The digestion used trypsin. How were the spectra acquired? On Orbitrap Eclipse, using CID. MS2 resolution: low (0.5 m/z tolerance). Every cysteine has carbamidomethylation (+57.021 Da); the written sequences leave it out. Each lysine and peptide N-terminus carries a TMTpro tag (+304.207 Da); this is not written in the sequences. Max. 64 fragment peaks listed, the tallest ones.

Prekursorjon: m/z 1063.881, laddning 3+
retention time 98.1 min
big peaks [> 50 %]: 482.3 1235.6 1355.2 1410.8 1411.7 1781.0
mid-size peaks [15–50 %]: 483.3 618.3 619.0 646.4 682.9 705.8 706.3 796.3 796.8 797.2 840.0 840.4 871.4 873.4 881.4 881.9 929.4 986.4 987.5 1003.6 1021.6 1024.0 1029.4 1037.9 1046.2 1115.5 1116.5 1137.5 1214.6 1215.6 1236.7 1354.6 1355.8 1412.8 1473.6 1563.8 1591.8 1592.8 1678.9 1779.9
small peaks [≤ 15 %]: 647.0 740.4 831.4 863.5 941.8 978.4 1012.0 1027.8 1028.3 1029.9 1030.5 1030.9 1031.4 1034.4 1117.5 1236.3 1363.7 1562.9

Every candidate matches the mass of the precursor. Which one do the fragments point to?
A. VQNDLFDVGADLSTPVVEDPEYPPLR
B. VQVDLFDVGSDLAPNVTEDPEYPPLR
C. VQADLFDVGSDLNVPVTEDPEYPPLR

A: VQNDLFDVGADLSTPVVEDPEYPPLR.

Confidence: 99%
Fragment annotation:
- y4, 482.3
- y4 isotope, 483.3
- a3, 618.3
- b3, 646.4
- b9 2+, 647.0
- y12 2+, 705.8
- b13 2+, 840.0
- y7, 871.4
- y18 2+, 978.4
- y8, 986.4
- y8 isotope, 987.5
- b6-H2O, 1003.6
- b6, 1021.6
- y19 2+, 1027.8
- y9, 1115.5
- y9 isotope, 1116.5
- y10, 1214.6
- y10 isotope, 1215.6
- b8, 1235.6
- b22 2+, 1354.6
- b10, 1363.7
- y12, 1410.8
- y12 isotope, 1411.7
- a12, 1563.8
- b12, 1591.8
- b13, 1678.9
- b14, 1779.9